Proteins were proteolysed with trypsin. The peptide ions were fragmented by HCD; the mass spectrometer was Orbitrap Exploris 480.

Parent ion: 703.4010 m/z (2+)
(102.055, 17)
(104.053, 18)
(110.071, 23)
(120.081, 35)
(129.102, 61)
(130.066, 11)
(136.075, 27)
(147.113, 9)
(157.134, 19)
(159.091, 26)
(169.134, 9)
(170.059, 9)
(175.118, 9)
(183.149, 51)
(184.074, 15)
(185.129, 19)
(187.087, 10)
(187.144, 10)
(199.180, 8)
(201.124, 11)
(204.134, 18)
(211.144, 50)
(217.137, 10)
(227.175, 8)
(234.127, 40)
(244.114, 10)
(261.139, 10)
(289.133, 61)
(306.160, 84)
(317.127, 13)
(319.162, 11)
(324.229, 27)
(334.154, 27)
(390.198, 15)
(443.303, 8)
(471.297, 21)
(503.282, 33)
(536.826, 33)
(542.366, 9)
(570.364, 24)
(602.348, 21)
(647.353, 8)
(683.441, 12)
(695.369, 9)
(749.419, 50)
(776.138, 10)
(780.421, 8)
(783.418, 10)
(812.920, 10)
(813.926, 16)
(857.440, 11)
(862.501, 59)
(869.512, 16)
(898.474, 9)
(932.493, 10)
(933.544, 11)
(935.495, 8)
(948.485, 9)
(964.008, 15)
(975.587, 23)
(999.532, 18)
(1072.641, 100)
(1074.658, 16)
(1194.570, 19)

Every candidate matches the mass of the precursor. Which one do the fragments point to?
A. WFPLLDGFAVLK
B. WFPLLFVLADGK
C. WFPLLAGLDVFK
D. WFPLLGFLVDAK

Select B (WFPLLFVLADGK).

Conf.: confident, 99%
Identified fragments:
147.11  y1
204.13  y2
319.16  y3
390.20  y4
503.28  y5
602.35  y6
749.42  y7
862.50  y8
975.59  y9
1072.64  y10
536.83  y10 2+
334.15  b2
129.10  y1-H2O
306.16  a2
324.23  int. PLL
471.30  int. FPLL
570.36  int. PLLFV
120.08  Imm-F
159.09  Imm-W